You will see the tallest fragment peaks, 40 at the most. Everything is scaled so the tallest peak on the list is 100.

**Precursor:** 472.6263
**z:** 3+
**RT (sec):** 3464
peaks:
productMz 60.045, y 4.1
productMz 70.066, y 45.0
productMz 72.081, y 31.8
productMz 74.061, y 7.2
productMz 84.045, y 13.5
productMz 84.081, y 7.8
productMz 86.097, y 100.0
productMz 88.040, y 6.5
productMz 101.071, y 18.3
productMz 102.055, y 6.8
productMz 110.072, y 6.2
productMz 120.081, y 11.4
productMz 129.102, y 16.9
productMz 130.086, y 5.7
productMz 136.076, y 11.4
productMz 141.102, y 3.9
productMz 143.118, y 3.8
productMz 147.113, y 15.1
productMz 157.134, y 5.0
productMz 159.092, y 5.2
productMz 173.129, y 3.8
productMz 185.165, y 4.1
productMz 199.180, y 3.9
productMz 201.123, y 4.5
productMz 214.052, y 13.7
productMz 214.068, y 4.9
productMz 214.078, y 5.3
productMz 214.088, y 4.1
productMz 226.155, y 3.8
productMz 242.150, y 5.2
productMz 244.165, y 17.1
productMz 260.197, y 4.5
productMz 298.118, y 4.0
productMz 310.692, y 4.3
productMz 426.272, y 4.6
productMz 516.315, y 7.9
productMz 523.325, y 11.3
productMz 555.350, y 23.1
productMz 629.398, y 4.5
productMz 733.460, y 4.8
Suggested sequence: KPISPPLQPTIPK, 99%
Modified residues: none
Mass error: +1.6 ppm
Cleavages seen: 8 of 12
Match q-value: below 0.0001
Protein match: Phytanoyl-CoA dioxygenase (CNAG_04564, J9VYC9)
Species: Cryptococcus neoformans
Observed mass: 1414.857 Da
Ion assignments:
- 86.097: imm. L/I
- 70.066: imm. P
- 555.350: y5
- 101.071: imm. Q
- 244.165: y2
- 129.102: y1-H2O
- 147.113: y1
- 84.045: imm. Q-NH3
- 523.325: b5
- 84.081: imm. K-NH3
- 74.061: y1²⁺
- 130.086: y1-NH3
- 242.150: int LQ
- 733.460: b7
- 426.272: b4
- 201.123: int IS
- 310.692: b6²⁺
- 60.045: imm. S
- 226.155: b2
- 173.129: int IS-CO

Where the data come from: This sample is of Cryptococcus neoformans VNI origin. Protease: trypsin. For these measurements the instrument was Q Exactive HF.